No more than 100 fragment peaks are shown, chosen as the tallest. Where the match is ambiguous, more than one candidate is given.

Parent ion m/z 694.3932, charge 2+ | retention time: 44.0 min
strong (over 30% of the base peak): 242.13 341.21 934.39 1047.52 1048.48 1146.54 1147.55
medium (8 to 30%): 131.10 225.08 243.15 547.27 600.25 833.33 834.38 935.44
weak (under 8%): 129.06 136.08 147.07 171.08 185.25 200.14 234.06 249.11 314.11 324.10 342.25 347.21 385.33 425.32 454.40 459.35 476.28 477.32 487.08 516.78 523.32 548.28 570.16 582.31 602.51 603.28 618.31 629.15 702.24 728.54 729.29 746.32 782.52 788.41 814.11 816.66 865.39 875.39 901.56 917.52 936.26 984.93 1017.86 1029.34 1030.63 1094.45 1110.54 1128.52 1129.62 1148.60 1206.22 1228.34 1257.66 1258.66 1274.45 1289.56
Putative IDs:
  LQVLTSQAAELSK (firm)
Elemental formula: C60H106N16O21
Calculated monoisotopic mass: 1386.7718 Da
Protein match: Propionyl-CoA carboxylase alpha chain, mitochondrial (pcca.L, A0A1L8HH71)
Protein positions: 632-644
Species: Xenopus laevis
Peak annotations: {"b2": 242.13, "y11": 1146.54, "y10": 1047.52, "y9": 934.39, "y11 isotope": 1147.55, "b3": 341.21, "y10 isotope": 1048.48, "y9 isotope": 935.44, "y8": 833.33, "b2-NH3": 225.08, "y6-H2O": 600.25, "y8 isotope": 834.38, "y5": 547.27, "y6": 618.31, "y4": 476.28, "y1-H2O": 129.06, "y7": 746.32, "y2": 234.06, "y3": 347.21, "b4": 454.40, "y11-H2O": 1128.52, "y7-NH3": 729.29, "b3-NH3": 324.10, "y5 isotope": 548.28, "y1": 147.07, "y12-NH3": 1257.66, "y12-NH3 isotope": 1258.66}

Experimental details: The sample under study is from Xenopus laevis. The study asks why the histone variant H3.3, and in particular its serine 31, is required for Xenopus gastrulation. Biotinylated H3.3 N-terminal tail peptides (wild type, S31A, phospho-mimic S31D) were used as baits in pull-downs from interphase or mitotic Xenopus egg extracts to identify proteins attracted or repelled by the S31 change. The sample: material: egg extract; extract: biotinylated H3.3 N-terminal tail peptide pull-down, streptavidin beads. The sample was digested using trypsin. For these measurements the instrument was Orbitrap Fusion and fragmentation was done by HCD. Fragment m/z values are accurate only to about 0.5.